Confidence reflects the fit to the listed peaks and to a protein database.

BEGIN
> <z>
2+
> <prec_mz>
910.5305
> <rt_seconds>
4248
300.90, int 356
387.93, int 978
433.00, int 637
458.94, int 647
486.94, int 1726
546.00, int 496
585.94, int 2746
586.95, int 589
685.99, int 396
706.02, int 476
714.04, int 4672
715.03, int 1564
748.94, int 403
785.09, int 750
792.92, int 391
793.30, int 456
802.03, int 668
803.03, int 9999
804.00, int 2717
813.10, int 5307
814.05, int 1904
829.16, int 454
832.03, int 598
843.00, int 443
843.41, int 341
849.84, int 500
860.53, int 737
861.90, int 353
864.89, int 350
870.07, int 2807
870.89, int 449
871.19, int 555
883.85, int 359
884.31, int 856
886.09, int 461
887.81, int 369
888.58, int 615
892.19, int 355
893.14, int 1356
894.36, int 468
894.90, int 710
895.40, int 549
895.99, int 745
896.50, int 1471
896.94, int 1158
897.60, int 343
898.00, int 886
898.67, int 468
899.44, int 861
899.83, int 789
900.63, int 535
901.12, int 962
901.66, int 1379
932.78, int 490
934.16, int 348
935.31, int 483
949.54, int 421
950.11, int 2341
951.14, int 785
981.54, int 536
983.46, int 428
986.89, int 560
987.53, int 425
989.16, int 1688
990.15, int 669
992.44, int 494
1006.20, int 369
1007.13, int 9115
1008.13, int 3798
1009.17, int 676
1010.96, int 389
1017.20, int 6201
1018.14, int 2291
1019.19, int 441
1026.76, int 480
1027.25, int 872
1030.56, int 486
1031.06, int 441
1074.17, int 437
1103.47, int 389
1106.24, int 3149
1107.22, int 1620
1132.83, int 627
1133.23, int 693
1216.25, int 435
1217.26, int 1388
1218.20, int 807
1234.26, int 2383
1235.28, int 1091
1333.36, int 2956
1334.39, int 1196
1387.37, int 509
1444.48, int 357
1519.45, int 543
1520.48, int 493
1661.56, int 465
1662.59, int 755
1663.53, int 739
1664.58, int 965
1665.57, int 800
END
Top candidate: (tmt)-ASVVQVGFPC(cam)LGK(tmt), very strong
PTMs: a TMT 6/10/11-plex tag on the N-terminus, carbamidomethylation on C10 and a TMT 6/10/11-plex tag on K13
Chemical formula: C77[13C]8H140N18[15N]2O21S
Theoretical neutral mass: 1819.0432 Da
Precursor error: +1.8 ppm
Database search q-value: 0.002
Protein match: Wnt inhibitory factor 1 (WIF1, Q9Y5W5)
Residues: 131-143
Marked peaks:
433.00: y2
546.00: y3
706.02: y4
803.03: y5
950.11: y6
1007.13: y7
1106.24: y8
1234.26: y9
1333.36: y10
1519.45: y12
300.90: b1
387.93: b2
486.94: b3
585.94: b4
714.04: b5
813.10: b6
870.07: b7
1017.20: b8
1387.37: b11
1444.48: b12
1216.25: y9-H2O
1217.26: y9-NH3
458.94: a3
685.99: a5
989.16: y7-H2O or a8
901.12: precursor-H2O++
586.95: b4 13C
715.03: b5 13C
804.00: y5 13C
814.05: b6 13C
870.89: b7 13C
951.14: y6 13C
1008.13: y7 13C
1018.14: b8 13C
1107.22: y8 13C
1218.20: y9-NH3 13C
1235.28: y9 13C
1334.39: y10 13C
1520.48: y12 13C

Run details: Species of origin: Homo sapiens. Sample conditions: material: lens capsule; fraction: 35% acetonitrile elution step. Cleaved with trypsin. Fragment spectra were generated by CID and measured on Orbitrap Fusion. Fragment masses are of low resolution, good to about 0.5 m/z.